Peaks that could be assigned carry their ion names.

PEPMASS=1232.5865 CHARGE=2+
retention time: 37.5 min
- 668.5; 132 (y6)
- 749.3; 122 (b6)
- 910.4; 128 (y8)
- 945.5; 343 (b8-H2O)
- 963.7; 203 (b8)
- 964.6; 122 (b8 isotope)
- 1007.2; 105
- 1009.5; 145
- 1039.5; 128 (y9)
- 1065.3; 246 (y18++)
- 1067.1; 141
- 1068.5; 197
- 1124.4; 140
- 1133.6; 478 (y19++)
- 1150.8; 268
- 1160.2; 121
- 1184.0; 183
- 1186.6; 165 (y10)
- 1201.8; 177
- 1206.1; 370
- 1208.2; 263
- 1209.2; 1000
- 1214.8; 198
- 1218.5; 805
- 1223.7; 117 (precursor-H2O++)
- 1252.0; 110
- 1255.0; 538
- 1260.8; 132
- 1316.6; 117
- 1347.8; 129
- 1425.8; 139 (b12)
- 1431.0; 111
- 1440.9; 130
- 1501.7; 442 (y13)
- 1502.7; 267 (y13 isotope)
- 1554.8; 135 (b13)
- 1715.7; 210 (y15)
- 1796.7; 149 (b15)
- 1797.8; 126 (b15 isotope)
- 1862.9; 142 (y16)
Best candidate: VVHHEFTLGEEFELESFTGEK
Estimated confidence: probable, 90%
PTMs: none
Elemental formula: C112H162N26O37
Mass error: -0.4 ppm
Bond coverage: 9 of 20
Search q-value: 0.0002
Protein match: Fatty acid-binding protein, liver (FABP1, F6UL59)
Position in protein: 58-78
Organism: Equus caballus
Order taken from the database: H4-E5, T7-L8, G9-E11, L14-E15, S16-K21

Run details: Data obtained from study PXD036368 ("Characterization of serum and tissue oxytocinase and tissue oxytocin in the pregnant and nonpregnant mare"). Species of origin: Equus caballus. Digested with trypsin. Spectra were acquired on Orbitrap Fusion. Expect fragment mass errors of up to 0.5 m/z.